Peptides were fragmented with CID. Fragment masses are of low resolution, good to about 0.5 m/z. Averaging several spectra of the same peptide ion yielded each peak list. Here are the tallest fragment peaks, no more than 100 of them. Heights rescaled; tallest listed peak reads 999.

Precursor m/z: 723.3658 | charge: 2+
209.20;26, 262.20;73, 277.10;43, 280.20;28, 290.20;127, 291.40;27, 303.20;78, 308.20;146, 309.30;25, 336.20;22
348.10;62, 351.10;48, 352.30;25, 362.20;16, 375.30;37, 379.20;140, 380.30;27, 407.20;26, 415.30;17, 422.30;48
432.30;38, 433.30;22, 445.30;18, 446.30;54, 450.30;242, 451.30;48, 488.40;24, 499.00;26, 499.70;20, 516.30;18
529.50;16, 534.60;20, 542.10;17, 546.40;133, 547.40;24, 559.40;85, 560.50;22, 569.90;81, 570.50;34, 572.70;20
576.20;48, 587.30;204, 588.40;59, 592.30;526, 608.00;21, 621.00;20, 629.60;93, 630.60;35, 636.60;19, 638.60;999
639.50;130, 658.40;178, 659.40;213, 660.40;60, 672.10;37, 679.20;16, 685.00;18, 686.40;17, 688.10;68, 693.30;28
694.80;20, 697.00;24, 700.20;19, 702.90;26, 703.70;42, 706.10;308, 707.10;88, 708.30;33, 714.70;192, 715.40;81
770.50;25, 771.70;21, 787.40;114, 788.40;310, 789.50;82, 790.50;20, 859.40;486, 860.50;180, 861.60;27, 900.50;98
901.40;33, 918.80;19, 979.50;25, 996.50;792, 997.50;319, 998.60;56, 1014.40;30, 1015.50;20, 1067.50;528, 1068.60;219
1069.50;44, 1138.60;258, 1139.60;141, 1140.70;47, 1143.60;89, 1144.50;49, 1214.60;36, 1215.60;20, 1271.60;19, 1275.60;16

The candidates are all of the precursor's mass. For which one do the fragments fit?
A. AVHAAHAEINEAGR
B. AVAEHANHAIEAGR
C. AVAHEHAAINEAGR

A.

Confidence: almost certain, 99%
Ions assigned: y3 at 303.20, y5 at 546.40, y6 at 659.40, y7 at 788.40, y8 at 859.40, y9 at 996.50, y10 at 1067.50, y11 at 1138.60, y11++ at 569.90, y12++ at 638.60, b3 at 308.20, b4 at 379.20, b5 at 450.30, b6 at 587.30, b7 at 658.40, b8 at 787.40, b9 at 900.50, b11 at 1143.60, b12 at 1214.60, b13 at 1271.60, y9-NH3 at 979.50, b3-H2O at 290.20, a3 at 280.20, a5 at 422.30, a6 at 559.40, precursor-H2O++ at 714.70, b4 isotope at 380.30, b5 isotope at 451.30, y5 isotope at 547.40, b6 isotope at 588.40, y6 isotope at 660.40, y7 isotope at 789.50, y8 isotope at 860.50, b9 isotope at 901.40, y9 isotope at 997.50, y10 isotope at 1068.60, y11 isotope at 1139.60, b11 isotope at 1144.50, b12 isotope at 1215.60